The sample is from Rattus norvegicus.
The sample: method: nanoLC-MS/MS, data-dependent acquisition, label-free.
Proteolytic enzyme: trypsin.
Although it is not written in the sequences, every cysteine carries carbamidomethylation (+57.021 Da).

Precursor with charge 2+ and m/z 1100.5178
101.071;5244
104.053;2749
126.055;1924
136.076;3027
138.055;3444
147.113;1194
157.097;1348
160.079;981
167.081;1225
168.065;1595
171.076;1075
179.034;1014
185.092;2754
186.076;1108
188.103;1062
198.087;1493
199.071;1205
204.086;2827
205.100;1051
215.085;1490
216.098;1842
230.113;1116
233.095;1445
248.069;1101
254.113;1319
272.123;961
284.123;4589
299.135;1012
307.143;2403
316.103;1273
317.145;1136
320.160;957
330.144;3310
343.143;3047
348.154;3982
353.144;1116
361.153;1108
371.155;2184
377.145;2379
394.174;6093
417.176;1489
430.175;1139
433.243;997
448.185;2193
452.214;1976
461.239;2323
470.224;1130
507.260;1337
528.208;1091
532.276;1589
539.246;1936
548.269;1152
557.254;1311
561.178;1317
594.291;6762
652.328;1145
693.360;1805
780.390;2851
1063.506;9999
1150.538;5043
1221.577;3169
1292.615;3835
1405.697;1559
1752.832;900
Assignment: MTQSPSYLAASPGESVSISCK, confident
Modified residues: only the fixed ones | Molecular formula: C92H150N24O34S2 | Precursor error: +1.0 ppm | Explained intensity: 79% | Bond coverage: 15 of 20 | Observed mass: 2199.021 Da | Stretches of unproven order: M1-T2, P5-Y7, P12-E14
Ion assignments: 101.07 is imm. Q | 104.05 is imm. M | 136.08 is imm. Y | 147.11 is y1 | 157.10 is internal SP-CO | 167.08 is internal SP-H2O | 185.09 is internal SP | 188.10 is internal QS-CO | 198.09 is internal QS-H2O | 205.10 is a2 | 215.09 is b2-H2O | 216.10 is internal QS | 230.11 is internal TQ | 233.10 is b2 | 248.07 is internal SC | 254.11 is internal SPS-H2O | 272.12 is internal SPS | 284.12 is internal PGE | 299.14 is internal TQS-H2O | 307.14 is y2 | 317.15 is internal TQS | 330.14 is internal PSY-H2O | 343.14 is b3-H2O | 348.15 is internal PSY | 361.15 is b3 | 371.16 is internal SPGE | 377.15 is y3-NH3 | 394.17 is y3 | 430.18 is b4-H2O | 448.19 is b4 | 461.24 is internal PSYL | 470.22 is internal PGESV | 507.26 is y4 | 528.21 is b5-NH3 | 532.28 is internal PSYLA | 557.25 is internal PGESVS | 594.29 is y5 | 693.36 is y6 | 780.39 is y7 | 1063.51 is y10 | 1150.54 is y11 | 1221.58 is y12 | 1292.62 is y13 | 1405.70 is y14 | 1752.83 is y17